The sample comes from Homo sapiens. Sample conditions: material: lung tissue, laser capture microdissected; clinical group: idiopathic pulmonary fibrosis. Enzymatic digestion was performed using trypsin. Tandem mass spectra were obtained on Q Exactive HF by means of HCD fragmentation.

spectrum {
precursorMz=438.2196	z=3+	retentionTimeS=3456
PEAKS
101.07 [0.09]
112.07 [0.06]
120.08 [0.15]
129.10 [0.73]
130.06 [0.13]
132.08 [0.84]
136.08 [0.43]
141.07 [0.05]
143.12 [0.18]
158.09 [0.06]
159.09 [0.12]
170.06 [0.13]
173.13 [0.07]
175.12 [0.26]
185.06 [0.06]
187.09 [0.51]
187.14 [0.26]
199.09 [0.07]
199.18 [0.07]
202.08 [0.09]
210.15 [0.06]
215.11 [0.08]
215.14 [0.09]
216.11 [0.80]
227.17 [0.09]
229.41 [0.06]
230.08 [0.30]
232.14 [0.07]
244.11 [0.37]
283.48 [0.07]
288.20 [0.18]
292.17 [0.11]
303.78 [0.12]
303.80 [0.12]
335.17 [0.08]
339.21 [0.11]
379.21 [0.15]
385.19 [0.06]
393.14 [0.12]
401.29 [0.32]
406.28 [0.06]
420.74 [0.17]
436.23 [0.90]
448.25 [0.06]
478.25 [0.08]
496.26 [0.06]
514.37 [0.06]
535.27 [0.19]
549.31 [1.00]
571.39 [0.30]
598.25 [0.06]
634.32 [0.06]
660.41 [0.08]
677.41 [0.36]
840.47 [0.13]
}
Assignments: 120.08 [imm. F] | 136.08 [imm. Y] | 158.09 [y1-NH3] | 159.09 [imm. W] | 175.12 [y1] | 202.08 [internal-ND-CO] | 215.11 [y2-NH3] | 216.11 [a2] | 230.08 [internal-ND] | 232.14 [y2] | 244.11 [b2] | 292.17 [internal-YK] | 339.21 [y6²⁺] | 379.21 [y3] | 393.14 [internal-NDY] | 420.74 [y7²⁺] | 436.23 [y4] | 478.25 [y8²⁺] | 535.27 [y9²⁺] | 549.31 [y5] | 677.41 [y6] | 840.47 [y7]
Candidates, best first:
* GWNDYKLGFGR, 0.99
Monoisotopic mass: 1311.6360 Da; Error: +0.7 ppm; Cleavages seen: 9 of 10; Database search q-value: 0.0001; Neutral mass: 1311.637 Da; Order not fixed by the main ion series: G1-W2